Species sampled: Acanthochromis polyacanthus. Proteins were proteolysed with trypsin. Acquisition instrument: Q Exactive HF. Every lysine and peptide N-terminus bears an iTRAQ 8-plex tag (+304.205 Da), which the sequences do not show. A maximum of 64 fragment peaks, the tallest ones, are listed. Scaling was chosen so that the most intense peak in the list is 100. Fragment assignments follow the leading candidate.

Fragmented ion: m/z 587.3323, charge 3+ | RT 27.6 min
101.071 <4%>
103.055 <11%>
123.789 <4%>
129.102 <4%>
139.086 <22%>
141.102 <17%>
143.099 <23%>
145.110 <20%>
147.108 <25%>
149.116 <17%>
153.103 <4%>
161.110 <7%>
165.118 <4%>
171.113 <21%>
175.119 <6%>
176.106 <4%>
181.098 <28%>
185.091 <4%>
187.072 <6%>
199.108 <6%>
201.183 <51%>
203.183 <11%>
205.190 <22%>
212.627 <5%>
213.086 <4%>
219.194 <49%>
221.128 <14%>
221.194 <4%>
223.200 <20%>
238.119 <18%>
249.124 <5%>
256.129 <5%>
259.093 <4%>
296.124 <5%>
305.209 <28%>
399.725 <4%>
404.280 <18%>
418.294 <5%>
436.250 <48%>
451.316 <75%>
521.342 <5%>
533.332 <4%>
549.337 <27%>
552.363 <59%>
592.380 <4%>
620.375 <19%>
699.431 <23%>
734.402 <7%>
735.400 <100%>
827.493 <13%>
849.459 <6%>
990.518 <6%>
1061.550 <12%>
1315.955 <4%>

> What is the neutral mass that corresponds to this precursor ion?
First m/z − 1.00728, then × 3: 1758.975 Da.

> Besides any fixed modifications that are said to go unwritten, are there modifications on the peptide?
The answer is no.

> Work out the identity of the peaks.
735.400,b4+
451.316,y1+
552.363,y2+
436.250,b1+
181.098,internal PT-H2O
305.209,cleaved tag
549.337,b2+
699.431,y3+
171.113,internal PT-CO
620.375,b3+
238.119,internal PTG-H2O
221.128,internal FT-CO
827.493,y5+
1061.550,b8+
199.108,internal PT
990.518,b7+
187.072,internal AD
249.124,internal FT
256.129,internal PTG
521.342,a2+
185.091,internal DP-CO
213.086,internal DP
592.380,a3+

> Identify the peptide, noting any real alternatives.
MLADPTGAFTK
Assignment confidence: confident

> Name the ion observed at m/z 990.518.
m/z 990.518 = b7+; the first 7 residues (MLADPTG), charge 1+.

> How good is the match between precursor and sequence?
The mass error is -2.8 ppm, as the calculated m/z is 587.3339.

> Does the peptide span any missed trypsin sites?
There are none.